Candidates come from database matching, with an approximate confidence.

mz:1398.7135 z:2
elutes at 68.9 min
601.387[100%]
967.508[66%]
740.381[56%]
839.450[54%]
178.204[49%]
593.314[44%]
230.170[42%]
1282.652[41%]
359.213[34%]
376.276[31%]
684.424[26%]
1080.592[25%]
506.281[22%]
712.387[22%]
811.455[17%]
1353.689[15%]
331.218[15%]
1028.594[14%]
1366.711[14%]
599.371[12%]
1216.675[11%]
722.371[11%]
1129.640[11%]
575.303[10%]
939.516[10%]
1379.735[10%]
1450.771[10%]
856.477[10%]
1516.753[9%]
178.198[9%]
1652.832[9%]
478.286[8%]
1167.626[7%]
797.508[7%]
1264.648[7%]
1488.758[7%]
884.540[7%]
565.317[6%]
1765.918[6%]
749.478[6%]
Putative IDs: {"[TMT6plex]-EFSFVQLSDAYSTGSSLM[Oxidation]PQK[TMT6plex]": "99%"}
Monoisotopic mass: 2795.4093 Da; Precursor mass error: +1.1 ppm; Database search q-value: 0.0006; From protein: Argininosuccinate lyase (Asl, Q91YI0); Stretches of unproven order: S12-M18, P19-Q20
Explained peaks: 230.170 = cleaved tag; 331.218 = a1; 359.213 = b1; 376.276 = y1; 478.286 = a2; 506.281 = b2; 565.317 = a3; 575.303 = b3-H2O; 593.314 = b3; 601.387 = y3; 684.424 = y4-CH4SO; 712.387 = a4; 722.371 = y11++; 740.381 = b4; 797.508 = y5-CH4SO; 811.455 = a5; 839.450 = b5; 884.540 = y6-CH4SO; 939.516 = a6; 967.508 = b6; 1028.594 = y8-CH4SO; 1080.592 = b7; 1129.640 = y9-CH4SO; 1167.626 = b8; 1216.675 = y10-CH4SO; 1264.648 = b9-H2O; 1282.652 = b9; 1353.689 = b10; 1366.711 = prec-CH4SO++; 1379.735 = y11-CH4SO; 1450.771 = y12-CH4SO; 1488.758 = a11; 1516.753 = b11; 1652.832 = y14-CH4SO; 1765.918 = y15-CH4SO

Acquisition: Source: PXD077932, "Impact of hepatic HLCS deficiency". The sample material stems from Mus musculus. Conditions of this sample: run type: fraction series; material: liver; genotype: Hlcs floxed; time: 24 h fasted; tmt mix: eGFP-injected control and iCre-injected Hlcs liver knockout; fraction: 9. Protease: trypsin. Fragment spectra were generated by HCD and measured on Orbitrap Fusion Lumos.